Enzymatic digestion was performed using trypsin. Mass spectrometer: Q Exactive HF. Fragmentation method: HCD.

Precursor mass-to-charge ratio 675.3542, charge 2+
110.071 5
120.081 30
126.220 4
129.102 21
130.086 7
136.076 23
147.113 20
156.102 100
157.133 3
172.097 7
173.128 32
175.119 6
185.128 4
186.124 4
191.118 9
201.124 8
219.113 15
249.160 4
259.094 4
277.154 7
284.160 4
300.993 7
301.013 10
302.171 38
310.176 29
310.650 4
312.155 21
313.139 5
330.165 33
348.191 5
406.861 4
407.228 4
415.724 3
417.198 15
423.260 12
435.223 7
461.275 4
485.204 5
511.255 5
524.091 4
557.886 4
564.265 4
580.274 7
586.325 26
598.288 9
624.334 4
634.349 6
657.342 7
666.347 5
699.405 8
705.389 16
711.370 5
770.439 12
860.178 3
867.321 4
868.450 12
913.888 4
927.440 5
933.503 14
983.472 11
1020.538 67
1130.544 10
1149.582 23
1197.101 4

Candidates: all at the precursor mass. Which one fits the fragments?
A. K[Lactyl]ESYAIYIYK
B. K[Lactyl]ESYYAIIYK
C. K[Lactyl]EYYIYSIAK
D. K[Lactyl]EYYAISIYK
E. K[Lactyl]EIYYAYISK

Option A: K[Lactyl]ESYAIYIYK. b and y ions matched in the spectrum: 12 for A, 10 for B, 4 for C, 7 for D and 4 for E.

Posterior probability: 0.90
Assignments: y_1-H2O = 129.102 | y_1-NH3 = 130.086 | immonium Y = 136.076 | y_1 = 147.113 | internal-AI-CO = 157.133 | a_1 = 173.128 | internal-AI = 185.128 | internal-IY-CO = 249.160 | internal-IY = 277.154 | a_2 = 302.171 | y_2 = 310.176 | b_2-H2O = 312.155 | b_2-NH3 = 313.139 | b_2 = 330.165 | internal-YAI = 348.191 | b_3 = 417.198 | y_3 = 423.260 | internal-SYAI = 435.223 | internal-AIYI = 461.275 | internal-YAIY = 511.255 | y_4 = 586.325 | prec-H2O^2 = 666.347 | y_5 = 699.405 | y_6 = 770.439 | b_7 = 927.440 | y_7 = 933.503 | y_8 = 1020.538 | y_9 = 1149.582